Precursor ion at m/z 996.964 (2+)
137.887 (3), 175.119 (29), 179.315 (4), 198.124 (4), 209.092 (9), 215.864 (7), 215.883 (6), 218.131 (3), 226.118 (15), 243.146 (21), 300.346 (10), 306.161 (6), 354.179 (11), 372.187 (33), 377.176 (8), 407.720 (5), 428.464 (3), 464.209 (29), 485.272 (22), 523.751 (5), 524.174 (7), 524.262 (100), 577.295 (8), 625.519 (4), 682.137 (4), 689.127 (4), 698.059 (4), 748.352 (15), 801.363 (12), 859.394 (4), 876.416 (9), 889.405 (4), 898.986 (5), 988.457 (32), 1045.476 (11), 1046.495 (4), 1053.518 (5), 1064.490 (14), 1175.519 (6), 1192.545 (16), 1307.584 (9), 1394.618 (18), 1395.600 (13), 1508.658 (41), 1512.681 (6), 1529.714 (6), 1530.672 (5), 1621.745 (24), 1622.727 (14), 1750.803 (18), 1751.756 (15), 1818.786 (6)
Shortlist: {"NKEINSDQSTQGNISSDR": 0.99}
Modified residues: none; Molecular formula: C77H129N27O35; Calculated monoisotopic mass: 1991.9144 Da; Share of listed intensity explained: 62%; Bonds covered: 13 of 17; Protein: Sister chromatid cohesion protein PDS5 homolog A (Pds5a, Q6A026); Protein's organism: Mus musculus
Ion assignments: 175.119 = y1 +R; 377.176 = y3 +SD; 464.209 = y4 +S; 577.295 = y5 +I; 748.352 = y7 +GN; 876.416 = y8 +Q; 1064.490 = y10 +ST; 1192.545 = y11 +Q; 1307.584 = y12 +D; 1394.618 = y13 +S; 1508.658 = y14 +N; 1621.745 = y15 +I; 1750.803 = y16 +E; 243.146 = b2 +NK; 372.187 = b3 +E; 485.272 = b4 +I; 801.363 = b7 +NSD; 1529.714 = b14; 1818.786 = b17 +SSD; 859.394 = y8-NH3; 1046.495 = y10-H2O; 523.751 = y10-H2O++; 1175.519 = y11-NH3; 226.118 = b2-NH3; 354.179 = b3-H2O; 1512.681 = b14-NH3; 988.457 = precursor-NH3++

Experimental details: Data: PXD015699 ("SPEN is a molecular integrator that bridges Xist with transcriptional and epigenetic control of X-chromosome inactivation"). Sample source (organism): Mus musculus. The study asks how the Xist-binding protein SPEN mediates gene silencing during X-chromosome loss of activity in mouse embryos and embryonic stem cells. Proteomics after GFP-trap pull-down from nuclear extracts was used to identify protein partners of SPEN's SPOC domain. Sample conditions: material: nuclear extract; extract: GFP-trap immunoprecipitate. The proteins underwent trypsin digestion. Mass spectrometer: Q Exactive HF-X. Fragmentation method: HCD.